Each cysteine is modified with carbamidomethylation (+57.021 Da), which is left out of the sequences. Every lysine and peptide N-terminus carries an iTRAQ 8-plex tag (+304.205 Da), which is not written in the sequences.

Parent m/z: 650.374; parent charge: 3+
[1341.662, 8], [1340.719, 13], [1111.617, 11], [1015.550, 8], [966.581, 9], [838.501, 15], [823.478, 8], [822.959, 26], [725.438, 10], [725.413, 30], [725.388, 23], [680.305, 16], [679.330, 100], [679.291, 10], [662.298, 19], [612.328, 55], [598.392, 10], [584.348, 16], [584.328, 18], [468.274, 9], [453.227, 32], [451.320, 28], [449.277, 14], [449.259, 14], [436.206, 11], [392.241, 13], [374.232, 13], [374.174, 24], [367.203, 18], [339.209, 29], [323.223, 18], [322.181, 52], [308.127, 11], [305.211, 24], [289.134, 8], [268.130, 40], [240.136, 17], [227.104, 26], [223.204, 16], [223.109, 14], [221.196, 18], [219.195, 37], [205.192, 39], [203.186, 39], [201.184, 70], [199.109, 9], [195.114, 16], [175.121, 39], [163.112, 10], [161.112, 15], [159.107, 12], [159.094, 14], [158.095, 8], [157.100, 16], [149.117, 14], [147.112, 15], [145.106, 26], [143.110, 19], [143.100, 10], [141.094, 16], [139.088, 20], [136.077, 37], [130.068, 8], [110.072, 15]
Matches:
#1 SGYLLKPEFMR	confident, 99%
Modifications: only the fixed ones | Calculated monoisotopic mass: 1948.1066 Da | Explained intensity: 32% | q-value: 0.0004 | Neutral mass: 1948.100 Da
Matched peaks: {"y(1)": 175.121, "y(3)": 453.227, "y(5)": 679.330, "y(6)": 1111.617, "b(1)": 392.241, "b(2)": 449.259, "b(3)": 612.328, "b(4)": 725.413, "b(5)": 838.501, "y(1)-NH3": 158.095, "y(2)-NH3": 289.134, "y(3)-NH3": 436.206, "y(5)-NH3": 662.298, "a(3)": 584.328, "imm Y": 136.077, "cleaved tag": 305.211}

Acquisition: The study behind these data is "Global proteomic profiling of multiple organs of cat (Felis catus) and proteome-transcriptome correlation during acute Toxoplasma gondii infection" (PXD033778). The sample was prepared from Felis catus. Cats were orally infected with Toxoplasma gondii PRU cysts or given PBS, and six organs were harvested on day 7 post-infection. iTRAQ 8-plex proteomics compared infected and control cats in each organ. Experimental condition: time: 7 days post-infection. Protease used: trypsin. Instrument | TripleTOF 5600.